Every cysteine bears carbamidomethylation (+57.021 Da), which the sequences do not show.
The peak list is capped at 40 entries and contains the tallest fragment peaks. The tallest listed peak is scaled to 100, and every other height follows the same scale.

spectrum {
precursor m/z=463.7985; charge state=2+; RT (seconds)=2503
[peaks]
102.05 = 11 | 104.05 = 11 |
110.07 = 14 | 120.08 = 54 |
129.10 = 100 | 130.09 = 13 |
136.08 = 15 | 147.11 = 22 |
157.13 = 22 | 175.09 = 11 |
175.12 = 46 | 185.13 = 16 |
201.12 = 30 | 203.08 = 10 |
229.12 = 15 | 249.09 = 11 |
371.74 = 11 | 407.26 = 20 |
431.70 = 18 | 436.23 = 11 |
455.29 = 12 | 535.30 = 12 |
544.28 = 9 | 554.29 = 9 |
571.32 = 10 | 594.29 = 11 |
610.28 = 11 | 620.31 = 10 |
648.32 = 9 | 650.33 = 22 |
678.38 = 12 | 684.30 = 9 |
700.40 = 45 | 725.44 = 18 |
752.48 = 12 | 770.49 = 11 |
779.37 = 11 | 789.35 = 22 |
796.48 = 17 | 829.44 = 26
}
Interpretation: IANALLRR
Probability: 90%
Lower-ranked matches: none
Formula: C40H75N15O10; Intensity explained: 23%; Bonds covered: 3 of 7; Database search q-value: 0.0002; Precursor neutral mass: 925.582 Da
Annotation: {"157.13": "a_2", "175.12": "y_1", "185.13": "b_2", "371.74": "y_6(2+)", "407.26": "y_7(2+)", "455.29": "p-17(2+)", "725.44": "y_6-17", "752.48": "b_7", "796.48": "y_7-17"}
Probably mixed in: M[+15.9949]EDVNFR/2 at m/z 463.71, with y_3 436.23, y_4 535.30, y_5 650.33, y_6 779.37

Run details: The protease here was trypsin. Peptides were fragmented with HCD and the spectra were recorded on Orbitrap Exploris 480.